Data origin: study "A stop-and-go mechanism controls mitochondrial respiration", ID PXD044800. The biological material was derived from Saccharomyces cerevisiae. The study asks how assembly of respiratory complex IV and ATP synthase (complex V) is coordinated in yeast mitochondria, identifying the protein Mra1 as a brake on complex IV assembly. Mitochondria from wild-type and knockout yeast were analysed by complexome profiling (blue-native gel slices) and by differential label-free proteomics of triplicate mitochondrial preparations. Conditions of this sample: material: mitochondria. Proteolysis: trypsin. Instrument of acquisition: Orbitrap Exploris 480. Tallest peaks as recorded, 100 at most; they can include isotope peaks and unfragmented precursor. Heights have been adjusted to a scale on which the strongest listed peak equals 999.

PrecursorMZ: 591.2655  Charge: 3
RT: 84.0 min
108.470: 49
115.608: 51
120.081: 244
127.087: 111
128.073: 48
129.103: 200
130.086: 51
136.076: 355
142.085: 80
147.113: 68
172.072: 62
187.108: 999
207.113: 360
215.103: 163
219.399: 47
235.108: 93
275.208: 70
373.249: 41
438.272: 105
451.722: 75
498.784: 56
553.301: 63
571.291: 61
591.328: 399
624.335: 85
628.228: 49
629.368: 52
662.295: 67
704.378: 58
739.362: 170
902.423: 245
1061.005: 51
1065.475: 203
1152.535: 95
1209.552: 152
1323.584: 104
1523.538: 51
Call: DVSFNGSYYDADYKK
Estimated confidence: 0.99
Next best: none found
Mods: none; Calculated monoisotopic mass: 1770.7737 Da; Mass error: +0.6 ppm; Explained intensity: 77%; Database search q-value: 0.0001; Protein match: Large ribosomal subunit protein uL24m (MRPL40, P36534); Position in protein: 153-167; Organism: Saccharomyces cerevisiae; Measured neutral mass: 1770.775 Da; Order not shown by the fragments: D1-V2, S3-F4
Matched peaks: 147.113 (y1); 275.208 (y2); 438.272 (y3); 553.301 (y4); 624.335 (y5); 739.362 (y6); 902.423 (y7); 451.722 (y7++); 1065.475 (y8); 1152.535 (y9); 1209.552 (y10); 1323.584 (y11); 662.295 (y11++); 215.103 (b2); 129.103 (y1-H2O); 130.086 (y1-NH3); 187.108 (a2); 172.072 (int(NG)); 207.113 (int(SF-CO)); 235.108 (int(SF)); 120.081 (Imm-F); 136.076 (Imm-Y)